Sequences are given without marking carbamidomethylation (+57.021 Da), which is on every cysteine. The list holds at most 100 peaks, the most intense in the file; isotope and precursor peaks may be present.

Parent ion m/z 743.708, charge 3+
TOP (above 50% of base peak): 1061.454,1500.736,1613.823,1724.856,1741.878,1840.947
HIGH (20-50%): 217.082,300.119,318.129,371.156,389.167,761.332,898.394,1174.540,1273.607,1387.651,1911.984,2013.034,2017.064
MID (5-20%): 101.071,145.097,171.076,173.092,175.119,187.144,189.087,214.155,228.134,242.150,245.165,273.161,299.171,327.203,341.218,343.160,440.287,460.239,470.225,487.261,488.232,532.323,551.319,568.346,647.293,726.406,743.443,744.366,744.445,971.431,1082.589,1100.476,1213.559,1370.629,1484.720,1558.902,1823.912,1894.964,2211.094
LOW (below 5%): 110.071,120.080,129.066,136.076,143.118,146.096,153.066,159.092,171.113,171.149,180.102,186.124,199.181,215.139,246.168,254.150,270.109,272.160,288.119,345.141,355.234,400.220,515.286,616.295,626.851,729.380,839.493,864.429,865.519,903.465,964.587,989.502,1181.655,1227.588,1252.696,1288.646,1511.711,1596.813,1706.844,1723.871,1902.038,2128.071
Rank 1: TDTAVQILNVLYHNCPSQR - firm, 99%
Mods: only the fixed ones
Chemical formula: C95H153N29O31S
Calculated mass: 2228.1008 Da
Backbone bonds with an ion: 16 of 18
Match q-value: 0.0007
Precursor neutral mass: 2228.102 Da
Peak labels:
101.071 → imm Q
110.071 → imm H
136.076 → imm Y
143.118 → int AV-CO
145.097 → int TA-CO
171.113 → int AV
173.092 → int TA
175.119 → y1
189.087 → a2
214.155 → int QI-CO
217.082 → b2
228.134 → int VQ
242.150 → int QI
254.150 → int TAV-H2O
270.109 → int DTA-H2O
272.160 → int TAV
288.119 → int DTA
299.171 → int AVQ
300.119 → b3-H2O
318.129 → b3
327.203 → int LNV
341.218 → int VQI
355.234 → int QIL
371.156 → b4-H2O
389.167 → b4
400.220 → int TAVQ
440.287 → int ILNV
460.239 → a5
470.225 → b5-H2O
487.261 → y4
488.232 → b5
616.295 → b6
647.293 → y5
729.380 → b7
761.332 → y6
898.394 → y7
1061.454 → y8
1174.540 → y9
1273.607 → y10
1370.629 → y11-NH3
1387.651 → y11
1500.736 → y12
1613.823 → y13
1723.871 → y14-H2O
1741.878 → y14
1823.912 → y15-NH3
1840.947 → y15
1894.964 → y16-NH3
1911.984 → y16
2013.034 → y17
2128.071 → y18

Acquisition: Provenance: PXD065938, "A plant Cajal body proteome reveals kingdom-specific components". The sample was taken from Nicotiana benthamiana. The proteins underwent trypsin digestion. Fragment m/z values are singly charged equivalents where a charge could be assigned, and as recorded otherwise.